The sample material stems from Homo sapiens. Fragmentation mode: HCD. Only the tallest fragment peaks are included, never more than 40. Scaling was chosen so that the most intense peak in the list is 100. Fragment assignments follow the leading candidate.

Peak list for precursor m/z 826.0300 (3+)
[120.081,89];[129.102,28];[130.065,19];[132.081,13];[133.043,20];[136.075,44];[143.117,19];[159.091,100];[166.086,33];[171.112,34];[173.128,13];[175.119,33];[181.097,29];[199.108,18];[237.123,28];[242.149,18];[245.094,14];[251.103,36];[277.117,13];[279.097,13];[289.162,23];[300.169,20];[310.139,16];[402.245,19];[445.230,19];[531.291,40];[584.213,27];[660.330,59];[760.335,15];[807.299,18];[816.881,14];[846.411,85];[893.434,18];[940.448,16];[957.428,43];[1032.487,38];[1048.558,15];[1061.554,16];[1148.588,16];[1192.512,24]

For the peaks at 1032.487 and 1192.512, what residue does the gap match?
Spacing 160.025 -> cysteine (C) with carbamidomethylation, residue mass 160.031.

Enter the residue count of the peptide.
Length: 20 residues.

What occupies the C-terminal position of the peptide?
That is arginine (R).

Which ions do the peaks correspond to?
133.04 immonium C(cam), 143.12 int(LG-CO), 159.09 immonium W, 171.11 int(LG), 175.12 y1, 181.10 b2-CH4SO, 199.11 int(PT), 245.09 b2, 289.16 y2, 402.25 y3, 531.29 y4, 660.33 y5, 760.34 y11++, 846.41 y6, 893.43 b9-CH4SO, 957.43 b9, 1032.49 y7, 1192.51 y8

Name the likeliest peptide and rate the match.
#1 M(ox)PTPQSLGEPTEC(cam)WWEEINR (fairly high)